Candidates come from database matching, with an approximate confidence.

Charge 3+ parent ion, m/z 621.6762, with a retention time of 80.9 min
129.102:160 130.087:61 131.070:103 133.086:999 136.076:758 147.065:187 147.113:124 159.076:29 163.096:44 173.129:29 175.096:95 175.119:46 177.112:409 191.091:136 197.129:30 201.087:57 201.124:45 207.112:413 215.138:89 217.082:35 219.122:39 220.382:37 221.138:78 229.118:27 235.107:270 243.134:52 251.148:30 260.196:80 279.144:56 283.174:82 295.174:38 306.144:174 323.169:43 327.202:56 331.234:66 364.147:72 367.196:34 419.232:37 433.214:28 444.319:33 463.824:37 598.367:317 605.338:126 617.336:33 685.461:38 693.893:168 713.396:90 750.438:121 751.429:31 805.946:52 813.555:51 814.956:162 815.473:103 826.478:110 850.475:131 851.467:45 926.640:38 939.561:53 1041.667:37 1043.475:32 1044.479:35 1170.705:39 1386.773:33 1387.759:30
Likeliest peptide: YAELSEEDLKQLLALK - high, 99%
Theoretical neutral mass: 1862.0037 Da | Error: +1.6 ppm | Bonds covered: 13 of 15 | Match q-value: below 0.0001 | Species: Homo sapiens
Peaks accounted for: {"y1-H2O": 129.102, "y1-NH3": 130.087, "Y immonium": 136.076, "y1": 147.113, "a2": 207.112, "b2": 235.107, "y2": 260.196, "y3": 331.234, "b3": 364.147, "y4": 444.319, "y8++": 463.824, "y6": 685.461, "y12++": 693.893, "y13++": 750.438, "y14-H2O++": 805.946, "y7": 813.555, "y14++": 814.956, "y15++": 850.475, "y8": 926.640, "y9": 1041.667, "y10": 1170.705, "y12": 1386.773}

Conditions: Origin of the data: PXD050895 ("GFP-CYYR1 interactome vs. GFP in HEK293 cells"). In terms of species, the sample is from Homo sapiens. Sample details: strain: HEK293; material: cell lysate; extract: GFP-Trap affinity pull-down. The sample was digested using trypsin. The fragmentation method was HCD, and the measurements were made on Q Exactive HF-X.